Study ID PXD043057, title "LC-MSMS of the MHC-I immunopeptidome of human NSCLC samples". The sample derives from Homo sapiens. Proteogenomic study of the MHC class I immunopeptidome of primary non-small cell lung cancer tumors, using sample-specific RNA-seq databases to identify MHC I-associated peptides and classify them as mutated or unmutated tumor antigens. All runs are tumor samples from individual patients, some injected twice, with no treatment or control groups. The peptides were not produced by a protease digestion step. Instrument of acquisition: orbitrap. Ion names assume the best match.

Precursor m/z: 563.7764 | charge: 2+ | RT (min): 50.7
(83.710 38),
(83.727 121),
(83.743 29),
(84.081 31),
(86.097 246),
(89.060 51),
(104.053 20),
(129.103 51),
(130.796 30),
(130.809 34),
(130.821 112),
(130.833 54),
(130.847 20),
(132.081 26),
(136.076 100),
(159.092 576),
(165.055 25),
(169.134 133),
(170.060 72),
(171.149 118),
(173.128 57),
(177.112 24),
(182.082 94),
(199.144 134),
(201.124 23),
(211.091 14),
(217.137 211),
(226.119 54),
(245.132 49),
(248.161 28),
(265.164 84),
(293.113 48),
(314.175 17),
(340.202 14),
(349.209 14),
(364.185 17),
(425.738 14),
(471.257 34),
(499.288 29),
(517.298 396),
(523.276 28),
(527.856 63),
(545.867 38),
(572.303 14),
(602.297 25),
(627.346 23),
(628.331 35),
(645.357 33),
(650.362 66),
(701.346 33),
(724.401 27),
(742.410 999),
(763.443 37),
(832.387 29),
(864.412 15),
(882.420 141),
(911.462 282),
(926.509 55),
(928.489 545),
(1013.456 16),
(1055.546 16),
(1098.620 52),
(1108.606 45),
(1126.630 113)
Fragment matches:
y1+ +Y 182.082
y7+ 882.420
y8+ +M 1013.456
b2+ +IM 245.132
b5+ +NDK 602.297
y2-H2O+ 293.113
y7-H2O+ 864.412
a2+ 217.137
imm. K-NH3 84.081
imm. L/I 86.097
imm. M 104.053
imm. Y 136.076
Assignment: IMNDKLTEY
Est. probability: 95%
Next best: none close
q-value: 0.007
From protein: Protein C-mannosyl-transferase DPY19L1 (DPY19L1, Q2PZI1)
Location: 87-95
Neutral mass: 1125.538 Da
Residues the ladder does not order: N3-K5, L6-E8
Probably mixed in: VVWPQPATTK (2+), giving b2+ 199.144, y2+ 248.161, y3+ 349.209, y5+ 517.298, y6+ 645.357, y7+ 742.410, y8+ 928.489